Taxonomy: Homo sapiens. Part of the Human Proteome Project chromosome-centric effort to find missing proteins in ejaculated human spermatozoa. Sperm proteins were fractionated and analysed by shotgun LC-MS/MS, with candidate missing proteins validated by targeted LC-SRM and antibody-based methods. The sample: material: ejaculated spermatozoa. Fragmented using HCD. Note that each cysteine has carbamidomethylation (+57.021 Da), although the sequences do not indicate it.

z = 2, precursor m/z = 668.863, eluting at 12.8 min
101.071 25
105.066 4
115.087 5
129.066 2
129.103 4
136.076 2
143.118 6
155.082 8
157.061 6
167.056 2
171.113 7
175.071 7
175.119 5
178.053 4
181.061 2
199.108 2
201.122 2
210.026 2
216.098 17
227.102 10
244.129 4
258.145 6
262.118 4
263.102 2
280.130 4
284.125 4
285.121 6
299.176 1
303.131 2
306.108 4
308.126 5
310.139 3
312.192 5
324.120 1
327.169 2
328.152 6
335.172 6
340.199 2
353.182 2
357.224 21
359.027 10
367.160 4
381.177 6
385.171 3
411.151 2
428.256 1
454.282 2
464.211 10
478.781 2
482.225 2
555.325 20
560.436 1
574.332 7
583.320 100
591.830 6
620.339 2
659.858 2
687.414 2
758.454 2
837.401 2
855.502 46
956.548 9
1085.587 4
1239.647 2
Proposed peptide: PGPETPAISPSKR
ID confidence: 99%
Could also be: none
Mods: none
Monoisotopic mass: 1335.7147 Da
Matched intensity: 55%
Bond coverage: 9 of 12
Organism: Homo sapiens
Neutral mass: 1335.711 Da
Fragment assignments:
175.119 → y1
574.332 → y5
687.414 → y6
758.454 → y7
855.502 → y8
428.256 → y8 2+
956.548 → y9
478.781 → y9 2+
1085.587 → y10
591.830 → y11 2+
620.339 → y12 2+
155.082 → b2
381.177 → b4
482.225 → b5
583.320 → y11-NH3 2+
464.211 → b5-H2O
353.182 → a4
659.858 → precursor-H2O 2+
171.113 → int TP-CO
199.108 → int TP
201.122 → int IS
227.102 → int PE
284.125 → int GPE
310.139 → int PET-H2O
328.152 → int PET
385.171 → int GPET